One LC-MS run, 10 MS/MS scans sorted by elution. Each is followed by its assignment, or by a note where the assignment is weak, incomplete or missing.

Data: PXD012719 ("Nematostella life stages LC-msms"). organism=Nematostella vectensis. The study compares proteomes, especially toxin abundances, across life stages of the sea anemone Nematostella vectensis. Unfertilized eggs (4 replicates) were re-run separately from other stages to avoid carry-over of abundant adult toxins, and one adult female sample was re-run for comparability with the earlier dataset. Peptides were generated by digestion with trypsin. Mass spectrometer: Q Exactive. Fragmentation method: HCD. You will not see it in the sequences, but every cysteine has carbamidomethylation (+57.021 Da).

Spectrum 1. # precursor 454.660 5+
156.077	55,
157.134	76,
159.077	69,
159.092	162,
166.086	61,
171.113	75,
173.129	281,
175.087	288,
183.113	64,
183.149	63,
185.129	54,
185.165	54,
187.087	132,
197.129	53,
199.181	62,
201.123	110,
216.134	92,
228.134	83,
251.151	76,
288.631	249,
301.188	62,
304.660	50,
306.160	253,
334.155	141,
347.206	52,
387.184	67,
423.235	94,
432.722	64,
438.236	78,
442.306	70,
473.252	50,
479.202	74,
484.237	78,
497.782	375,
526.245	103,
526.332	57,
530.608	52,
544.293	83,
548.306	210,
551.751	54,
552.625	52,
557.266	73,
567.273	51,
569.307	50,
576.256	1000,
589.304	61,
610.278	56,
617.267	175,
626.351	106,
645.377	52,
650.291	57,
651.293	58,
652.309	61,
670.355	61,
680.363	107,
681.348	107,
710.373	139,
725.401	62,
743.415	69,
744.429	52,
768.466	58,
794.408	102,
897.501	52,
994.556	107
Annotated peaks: y3++ +SDK = 175.087 | y5 +KA = 548.306 | y7 +PV = 744.429 | b2 +HL = 251.151 | b5++ +KND = 304.660 | y3-H2O++ = 166.086
Peptide candidates:
1. HLKNDIALLQLHEPVKASDK (30%)
Measured neutral mass: 2268.264 Da

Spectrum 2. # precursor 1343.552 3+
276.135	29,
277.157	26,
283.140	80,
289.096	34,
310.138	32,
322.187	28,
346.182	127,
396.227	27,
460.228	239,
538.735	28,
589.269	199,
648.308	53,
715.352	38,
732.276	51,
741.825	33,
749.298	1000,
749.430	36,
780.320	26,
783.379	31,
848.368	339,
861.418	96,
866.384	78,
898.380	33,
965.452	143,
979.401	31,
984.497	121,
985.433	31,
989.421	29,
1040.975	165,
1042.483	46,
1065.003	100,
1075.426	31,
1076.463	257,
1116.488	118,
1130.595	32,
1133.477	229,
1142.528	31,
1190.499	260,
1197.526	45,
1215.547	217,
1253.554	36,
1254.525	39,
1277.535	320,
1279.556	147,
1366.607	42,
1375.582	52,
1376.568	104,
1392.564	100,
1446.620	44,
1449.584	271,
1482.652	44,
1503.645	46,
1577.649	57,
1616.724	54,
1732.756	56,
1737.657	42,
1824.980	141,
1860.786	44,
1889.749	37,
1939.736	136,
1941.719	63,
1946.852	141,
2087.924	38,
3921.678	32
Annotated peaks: no assignments
Peptide candidates: unknown
Measured neutral mass: 4027.634 Da

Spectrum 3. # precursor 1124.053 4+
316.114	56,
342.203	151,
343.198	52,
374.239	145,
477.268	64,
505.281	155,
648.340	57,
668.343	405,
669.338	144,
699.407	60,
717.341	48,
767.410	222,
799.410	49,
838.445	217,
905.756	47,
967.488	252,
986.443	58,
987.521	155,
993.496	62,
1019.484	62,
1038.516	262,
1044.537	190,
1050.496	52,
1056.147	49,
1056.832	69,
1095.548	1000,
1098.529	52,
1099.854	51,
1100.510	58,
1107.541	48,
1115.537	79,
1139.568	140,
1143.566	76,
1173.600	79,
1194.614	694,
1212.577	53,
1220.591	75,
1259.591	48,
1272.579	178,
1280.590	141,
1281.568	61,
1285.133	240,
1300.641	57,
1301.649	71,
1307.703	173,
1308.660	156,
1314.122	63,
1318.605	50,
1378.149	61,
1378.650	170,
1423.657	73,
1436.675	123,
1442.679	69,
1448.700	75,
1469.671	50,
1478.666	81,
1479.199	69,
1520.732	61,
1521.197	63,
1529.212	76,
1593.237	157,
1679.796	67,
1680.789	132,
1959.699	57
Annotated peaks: no assignments
Peptide candidates: no reliable match
Measured neutral mass: 4492.183 Da

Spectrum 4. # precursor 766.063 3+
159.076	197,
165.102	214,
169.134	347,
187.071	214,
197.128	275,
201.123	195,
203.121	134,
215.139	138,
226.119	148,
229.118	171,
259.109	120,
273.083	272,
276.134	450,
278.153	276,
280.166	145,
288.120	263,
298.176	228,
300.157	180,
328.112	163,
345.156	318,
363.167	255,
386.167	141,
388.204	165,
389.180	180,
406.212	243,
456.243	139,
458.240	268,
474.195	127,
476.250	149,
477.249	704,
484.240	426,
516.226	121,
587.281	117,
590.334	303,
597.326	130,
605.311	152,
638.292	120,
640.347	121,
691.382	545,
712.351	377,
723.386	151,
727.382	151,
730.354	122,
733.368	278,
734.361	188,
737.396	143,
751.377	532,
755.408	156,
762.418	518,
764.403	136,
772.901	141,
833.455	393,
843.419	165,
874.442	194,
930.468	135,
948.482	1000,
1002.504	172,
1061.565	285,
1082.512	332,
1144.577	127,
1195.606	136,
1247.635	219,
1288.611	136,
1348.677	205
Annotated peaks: y2 +MK = 278.153 | y3 +Q = 406.212 | y4 +A = 477.249 | y5 +I = 590.334 | y6 +T = 691.382 | y7 +A = 762.418 | y8 +A = 833.455 | y9 +D = 948.482 | y10 +I = 1061.565 | y12 +GE = 1247.635 | y13 +T = 1348.677 | y15++ +PV = 772.901 | b2 +FQ = 276.134 | b3 +S = 363.167 | b6 +FAG = 638.292 | b7 +L = 751.377 | y3-H2O = 388.204 | b2-NH3 = 259.109 | b3-H2O = 345.156 | b7-H2O = 733.368 | b9-NH3 = 930.468 | a7 = 723.386 | internal TG = 159.076 | internal PV-CO = 169.134 | internal GE = 187.071 | internal PV = 197.128 | internal VT = 201.123 | internal TI = 215.139 | internal ID = 229.118 | internal PVT-H2O = 280.166 | internal TGE = 288.120 | internal PVT = 298.176 | internal GEI = 300.157 | internal PVTGE = 484.240 | internal PVTGEI = 597.326
Peptide candidates:
1. FQSFAGLPVTGEIDAATIAQMK isolated at M+1 (90%)
Measured neutral mass: 2295.167 Da (M+1 peak)

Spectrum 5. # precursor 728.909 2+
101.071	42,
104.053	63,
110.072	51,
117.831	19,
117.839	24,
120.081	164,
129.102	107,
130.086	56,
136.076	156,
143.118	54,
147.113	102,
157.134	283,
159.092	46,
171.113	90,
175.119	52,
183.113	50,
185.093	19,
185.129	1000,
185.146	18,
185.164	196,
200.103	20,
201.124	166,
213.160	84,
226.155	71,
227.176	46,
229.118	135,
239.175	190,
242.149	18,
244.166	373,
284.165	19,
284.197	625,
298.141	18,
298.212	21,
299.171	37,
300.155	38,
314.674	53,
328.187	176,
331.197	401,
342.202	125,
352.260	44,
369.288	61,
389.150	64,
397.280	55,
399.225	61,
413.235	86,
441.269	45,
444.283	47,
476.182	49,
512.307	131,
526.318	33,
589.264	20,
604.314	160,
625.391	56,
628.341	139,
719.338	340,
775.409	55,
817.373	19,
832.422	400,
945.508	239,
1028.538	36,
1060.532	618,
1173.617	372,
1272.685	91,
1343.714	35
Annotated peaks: no assignments
Peptide candidates: not identified
Measured neutral mass: 1455.803 Da

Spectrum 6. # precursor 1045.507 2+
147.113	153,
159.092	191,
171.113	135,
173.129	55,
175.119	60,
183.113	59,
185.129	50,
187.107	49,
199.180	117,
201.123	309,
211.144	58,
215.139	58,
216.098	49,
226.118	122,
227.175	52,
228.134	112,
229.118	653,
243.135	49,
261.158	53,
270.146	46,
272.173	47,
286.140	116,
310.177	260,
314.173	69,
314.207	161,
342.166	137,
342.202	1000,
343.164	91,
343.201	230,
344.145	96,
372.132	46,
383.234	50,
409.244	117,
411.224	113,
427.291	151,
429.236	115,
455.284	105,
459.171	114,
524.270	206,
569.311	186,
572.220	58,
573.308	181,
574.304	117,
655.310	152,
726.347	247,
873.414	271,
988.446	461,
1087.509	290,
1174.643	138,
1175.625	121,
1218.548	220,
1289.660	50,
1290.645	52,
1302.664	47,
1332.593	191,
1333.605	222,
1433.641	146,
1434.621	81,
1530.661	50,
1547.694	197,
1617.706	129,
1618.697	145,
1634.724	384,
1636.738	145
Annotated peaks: no assignments
Peptide candidates: unidentified
Measured neutral mass: 2088.999 Da

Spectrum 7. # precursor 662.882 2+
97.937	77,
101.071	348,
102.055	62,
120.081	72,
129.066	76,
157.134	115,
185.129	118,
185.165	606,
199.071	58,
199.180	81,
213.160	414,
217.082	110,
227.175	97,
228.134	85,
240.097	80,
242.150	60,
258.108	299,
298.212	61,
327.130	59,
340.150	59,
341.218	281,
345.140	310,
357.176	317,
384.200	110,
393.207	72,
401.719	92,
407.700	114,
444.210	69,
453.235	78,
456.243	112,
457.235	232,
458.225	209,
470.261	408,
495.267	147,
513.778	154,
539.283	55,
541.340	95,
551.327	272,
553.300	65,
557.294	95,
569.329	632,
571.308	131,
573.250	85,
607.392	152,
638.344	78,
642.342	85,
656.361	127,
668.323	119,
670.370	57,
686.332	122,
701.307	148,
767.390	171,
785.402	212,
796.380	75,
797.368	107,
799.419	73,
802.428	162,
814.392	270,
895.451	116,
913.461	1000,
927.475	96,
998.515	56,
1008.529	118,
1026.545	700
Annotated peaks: no assignments
Peptide candidates: not identified
Measured neutral mass: 1323.749 Da

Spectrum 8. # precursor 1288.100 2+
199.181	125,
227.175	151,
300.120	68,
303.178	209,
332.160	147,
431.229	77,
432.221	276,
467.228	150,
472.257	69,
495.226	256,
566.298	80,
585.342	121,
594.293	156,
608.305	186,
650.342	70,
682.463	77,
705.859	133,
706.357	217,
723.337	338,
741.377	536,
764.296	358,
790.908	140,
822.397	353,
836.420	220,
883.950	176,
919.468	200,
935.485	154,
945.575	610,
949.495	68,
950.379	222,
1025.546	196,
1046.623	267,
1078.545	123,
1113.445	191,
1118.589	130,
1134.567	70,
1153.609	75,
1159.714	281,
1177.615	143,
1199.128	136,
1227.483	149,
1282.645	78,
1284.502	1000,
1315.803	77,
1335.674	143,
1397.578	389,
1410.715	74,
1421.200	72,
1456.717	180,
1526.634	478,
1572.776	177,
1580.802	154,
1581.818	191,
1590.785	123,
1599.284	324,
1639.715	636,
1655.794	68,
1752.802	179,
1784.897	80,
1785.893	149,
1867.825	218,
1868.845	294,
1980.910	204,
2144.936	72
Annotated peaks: y3 +GAR = 303.178 | y4 +E = 432.221 | y7 +GCD = 764.296 | y8 +W = 950.379 | y9 +Y = 1113.445 | y10 +N = 1227.483 | y11 +G = 1284.502 | y12 +I = 1397.578 | y13 +E = 1526.634 | y14 +L = 1639.715 | y15 +I = 1752.802 | y16 +D = 1867.825 | y17 +L = 1980.910 | b4 = 431.229 | b5 +Y = 594.293 | b7 +LD = 822.397 | b8 +I = 935.485 | b10 +LE = 1177.615 | a5 = 566.298 | internal IL-CO = 199.181 | internal IL = 227.175 | internal PSF = 332.160 | internal PSFY = 495.226 | internal PSFYL = 608.305 | internal PSFYLD = 723.337
Peptide candidates:
1. VPSFYLDILEIGNYWGCDEGAR isolated at M+1 (90%)
Measured neutral mass: 2574.185 Da (M+1 peak)

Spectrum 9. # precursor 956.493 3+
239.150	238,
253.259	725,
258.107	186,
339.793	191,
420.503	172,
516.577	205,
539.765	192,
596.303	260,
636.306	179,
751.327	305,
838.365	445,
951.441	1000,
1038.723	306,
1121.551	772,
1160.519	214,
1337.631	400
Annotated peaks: y5 = 636.306 | y6 +D = 751.327 | y7 +S = 838.365 | y8 +I = 951.441 | y10 +GI = 1121.551 | y12 +TD = 1337.631 | b9++ = 539.765 | b10++ +L = 596.303 | b2-H2O = 239.150 | internal EQ = 258.107
Peptide candidates:
1. QKPGEEYFVLLILTDGIISDMEQTK (90%)
Protein: C2 domain-containing protein (NEMVEDRAFT_v1g241105, A7RW53) | Measured neutral mass: 2866.457 Da

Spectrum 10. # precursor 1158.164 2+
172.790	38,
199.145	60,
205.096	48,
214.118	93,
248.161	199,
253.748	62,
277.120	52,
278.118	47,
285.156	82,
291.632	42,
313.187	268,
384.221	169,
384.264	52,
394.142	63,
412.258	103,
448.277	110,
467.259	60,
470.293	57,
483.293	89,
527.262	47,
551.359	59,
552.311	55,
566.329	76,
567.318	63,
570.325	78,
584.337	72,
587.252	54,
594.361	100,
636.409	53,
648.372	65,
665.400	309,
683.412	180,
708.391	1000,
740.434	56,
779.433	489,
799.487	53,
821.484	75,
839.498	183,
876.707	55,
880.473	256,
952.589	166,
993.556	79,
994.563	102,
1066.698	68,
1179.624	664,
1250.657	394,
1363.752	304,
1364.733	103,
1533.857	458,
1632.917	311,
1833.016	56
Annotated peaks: no assignments
Peptide candidates: not identified
Measured neutral mass: 2314.313 Da